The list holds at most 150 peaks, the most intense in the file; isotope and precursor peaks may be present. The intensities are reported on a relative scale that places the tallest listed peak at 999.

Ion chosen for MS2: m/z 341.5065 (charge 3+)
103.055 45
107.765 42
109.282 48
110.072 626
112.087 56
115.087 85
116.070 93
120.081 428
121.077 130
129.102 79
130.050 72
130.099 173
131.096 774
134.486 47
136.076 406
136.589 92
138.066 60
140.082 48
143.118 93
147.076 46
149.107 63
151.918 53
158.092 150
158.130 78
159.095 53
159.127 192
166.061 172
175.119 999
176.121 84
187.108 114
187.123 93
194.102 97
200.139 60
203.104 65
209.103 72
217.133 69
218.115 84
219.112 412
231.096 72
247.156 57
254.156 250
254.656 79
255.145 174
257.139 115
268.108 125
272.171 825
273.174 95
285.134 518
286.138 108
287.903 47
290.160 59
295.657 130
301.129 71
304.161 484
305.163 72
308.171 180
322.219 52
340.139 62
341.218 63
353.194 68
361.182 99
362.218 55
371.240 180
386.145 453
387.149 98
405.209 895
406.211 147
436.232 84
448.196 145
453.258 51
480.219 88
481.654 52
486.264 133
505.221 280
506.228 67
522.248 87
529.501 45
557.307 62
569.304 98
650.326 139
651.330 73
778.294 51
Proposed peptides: {"FHYGITER": "98%"}
Mods: none
Calculated monoisotopic mass: 1021.4981 Da
Mass error: -0.4 ppm
Share of listed intensity explained: 45%
Bonds covered: 6 of 7
From protein: Small ribosomal subunit protein uS4c (rps4, Q6YXP3)
Protein's organism: Physcomitrium patens
Observed mass: 1021.498 Da
Residues whose order the peaks leave open: F1-H2
Peak identities: imm. H at 110.072, imm. R-NH3 at 112.087, imm. F at 120.081, imm. Y at 136.076, y_1-NH3 at 158.092, y_1 at 175.119, y_1 isotope at 176.121, y_3-H2O²⁺ at 194.102, int. TE-CO at 203.104, int. TE at 231.096, a_2 at 257.139, b_2 at 285.134, b_2 isotope at 286.138, int. HY at 301.129, y_2 at 304.161, y_2 isotope at 305.163, y_6-NH3²⁺ at 361.182, y_3 at 405.209, y_3 isotope at 406.211, b_3 at 448.196, b_4 at 505.221, b_4 isotope at 506.228, y_5-H2O at 557.307

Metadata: The sample was obtained from Physcomitrium patens. Sample conditions: material: protonema; treatment: high light; time: 1 h; mixed genotypes: wild type background (plastid roGFP2 sensor line) and gr1 knockout. Proteolytic enzyme: trypsin. Mass spectrometer: Q Exactive. Fragmentation method: HCD.